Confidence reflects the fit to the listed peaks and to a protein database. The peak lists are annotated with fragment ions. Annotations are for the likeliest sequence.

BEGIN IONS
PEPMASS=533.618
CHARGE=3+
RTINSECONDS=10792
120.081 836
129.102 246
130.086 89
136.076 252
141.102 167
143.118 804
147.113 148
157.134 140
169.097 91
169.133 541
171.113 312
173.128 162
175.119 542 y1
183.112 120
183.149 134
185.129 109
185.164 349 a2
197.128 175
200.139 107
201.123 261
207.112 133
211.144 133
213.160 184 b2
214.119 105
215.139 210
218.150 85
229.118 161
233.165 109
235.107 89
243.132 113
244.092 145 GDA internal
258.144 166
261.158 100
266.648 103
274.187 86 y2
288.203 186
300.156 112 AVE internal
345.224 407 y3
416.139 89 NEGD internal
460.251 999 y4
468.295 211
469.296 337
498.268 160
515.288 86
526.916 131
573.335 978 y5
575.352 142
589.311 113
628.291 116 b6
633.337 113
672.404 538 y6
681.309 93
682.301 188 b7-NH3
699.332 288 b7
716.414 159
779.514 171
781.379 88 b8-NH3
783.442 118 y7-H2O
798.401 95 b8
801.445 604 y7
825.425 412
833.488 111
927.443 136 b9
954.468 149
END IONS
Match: LVNEGDAVEVLDAVR
Reliability: very high
Lower-ranked matches: none in contention
Matched intensity: 41%; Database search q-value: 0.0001; Neutral mass: 1597.832 Da; Order taken from the database: L1-V2, N3-D6

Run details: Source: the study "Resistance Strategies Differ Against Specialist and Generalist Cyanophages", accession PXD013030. The sample: organism: Synechococcus; treatment: cyanophage infection. Digestion protease: trypsin. Fragment spectra were generated by HCD and measured on Q Exactive.